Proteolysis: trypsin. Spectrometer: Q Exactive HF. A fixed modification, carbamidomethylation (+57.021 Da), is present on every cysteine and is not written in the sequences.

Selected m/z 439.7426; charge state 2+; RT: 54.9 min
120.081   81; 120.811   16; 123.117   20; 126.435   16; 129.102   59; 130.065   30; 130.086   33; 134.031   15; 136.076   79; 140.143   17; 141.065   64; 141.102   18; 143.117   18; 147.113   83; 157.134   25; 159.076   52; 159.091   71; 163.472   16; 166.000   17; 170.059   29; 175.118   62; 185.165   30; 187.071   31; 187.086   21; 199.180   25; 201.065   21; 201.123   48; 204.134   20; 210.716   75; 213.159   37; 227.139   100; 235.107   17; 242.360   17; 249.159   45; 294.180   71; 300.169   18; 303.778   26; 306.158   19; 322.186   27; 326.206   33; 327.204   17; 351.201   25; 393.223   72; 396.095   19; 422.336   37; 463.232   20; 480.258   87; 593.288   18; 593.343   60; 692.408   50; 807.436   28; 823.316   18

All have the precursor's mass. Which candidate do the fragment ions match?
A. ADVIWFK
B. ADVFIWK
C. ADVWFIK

A fits best. For the b and y ions, the match counts are 7 for A, 5 for B and 5 for C.

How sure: near certain
Peak identities:
- y3, 480.258
- y1, 147.113
- F immonium, 120.081
- y2, 294.180
- W immonium, 159.091
- y4, 593.343
- y1-H2O, 129.102
- a2, 159.076
- y5, 692.408
- y1-NH3, 130.086
- b2, 187.071
- y6, 807.436
- y3-NH3, 463.232